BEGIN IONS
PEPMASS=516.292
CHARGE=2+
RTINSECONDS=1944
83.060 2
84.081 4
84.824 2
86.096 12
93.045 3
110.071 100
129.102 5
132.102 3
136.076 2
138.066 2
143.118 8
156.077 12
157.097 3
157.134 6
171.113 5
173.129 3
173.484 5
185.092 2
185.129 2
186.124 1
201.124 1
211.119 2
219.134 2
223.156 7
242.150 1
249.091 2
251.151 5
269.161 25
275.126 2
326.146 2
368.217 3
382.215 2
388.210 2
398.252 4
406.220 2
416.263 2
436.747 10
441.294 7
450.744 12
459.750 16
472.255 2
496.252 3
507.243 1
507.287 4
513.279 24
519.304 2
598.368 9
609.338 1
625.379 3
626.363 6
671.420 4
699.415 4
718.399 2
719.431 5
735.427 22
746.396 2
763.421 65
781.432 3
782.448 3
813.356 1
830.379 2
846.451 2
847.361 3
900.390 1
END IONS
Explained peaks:
mz,ion
132.102,y1+
269.161,y2+
406.220,y3+
519.304,y4+
171.113,b2+
242.150,b3+
398.252,b4+
513.279,b5+
626.363,b6+
763.421,b7+
382.215,b7++
450.744,b8++
251.151,y2-H2O+
388.210,y3-H2O+
496.252,b5-NH3+
609.338,b6-NH3+
746.396,b7-NH3+
143.118,a2+
598.368,a6+
735.427,a7+
507.287,prec-H2O++
157.134,int(LA-CO)
185.129,int(LA)
275.126,int(HH)
86.096,Imm-L/I
110.071,Imm-H
Matches: {"GLARDIHHI": "99%"}
Formula: C45H74N16O12
Observed mass: 1030.569 Da

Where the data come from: The sample is from Homo sapiens. Conditions of this sample: run type: fraction series; strain: SK-N-MC expressing HLA-A*02:01; material: cells; health: Ewing sarcoma; treatment: interferon gamma; dose: 100 IU/mL; time: 24 h; extract: HLA class I peptides (bb7.2 immunoprecipitation); fraction: 6. There was no protease digestion in this experiment. Mass spectrometer Orbitrap Fusion, fragmentation HCD.